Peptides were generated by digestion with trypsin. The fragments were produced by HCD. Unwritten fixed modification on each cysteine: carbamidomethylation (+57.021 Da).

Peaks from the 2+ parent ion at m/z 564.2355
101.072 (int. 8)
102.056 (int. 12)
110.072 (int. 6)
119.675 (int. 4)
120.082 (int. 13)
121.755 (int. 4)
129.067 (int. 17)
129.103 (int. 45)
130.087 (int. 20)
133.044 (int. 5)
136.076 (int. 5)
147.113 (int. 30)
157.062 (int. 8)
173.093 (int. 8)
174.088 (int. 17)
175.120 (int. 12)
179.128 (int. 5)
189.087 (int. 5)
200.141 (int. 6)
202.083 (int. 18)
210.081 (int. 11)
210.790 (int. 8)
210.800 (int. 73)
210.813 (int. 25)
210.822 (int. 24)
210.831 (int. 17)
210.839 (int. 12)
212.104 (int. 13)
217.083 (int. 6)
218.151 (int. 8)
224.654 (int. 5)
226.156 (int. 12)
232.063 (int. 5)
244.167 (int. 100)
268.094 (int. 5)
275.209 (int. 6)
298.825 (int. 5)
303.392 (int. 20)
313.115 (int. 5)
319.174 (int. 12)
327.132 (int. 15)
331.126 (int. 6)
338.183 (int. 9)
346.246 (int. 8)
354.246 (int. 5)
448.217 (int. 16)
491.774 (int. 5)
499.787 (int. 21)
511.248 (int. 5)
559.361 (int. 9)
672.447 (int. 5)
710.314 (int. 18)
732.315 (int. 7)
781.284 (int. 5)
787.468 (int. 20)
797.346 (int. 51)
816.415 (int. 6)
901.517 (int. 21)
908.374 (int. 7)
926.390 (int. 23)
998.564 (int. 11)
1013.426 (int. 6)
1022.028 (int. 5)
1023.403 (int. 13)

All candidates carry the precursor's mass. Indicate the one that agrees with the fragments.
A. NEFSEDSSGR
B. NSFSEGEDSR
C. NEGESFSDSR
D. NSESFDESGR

NSESFDESGR, option D. b and y ions matched to peaks: 3 for A, 4 for B, 2 for C and 9 for D.

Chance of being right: 99%
What each peak is: [(102.056, "immonium E"), (120.082, "immonium F"), (174.088, "a2"), (175.120, "y1"), (202.083, "b2"), (313.115, "b3-H2O"), (319.174, "y3"), (331.126, "b3"), (448.217, "y4"), (710.314, "y6"), (797.346, "y7"), (908.374, "y8-H2O"), (926.390, "y8"), (1013.426, "y9")]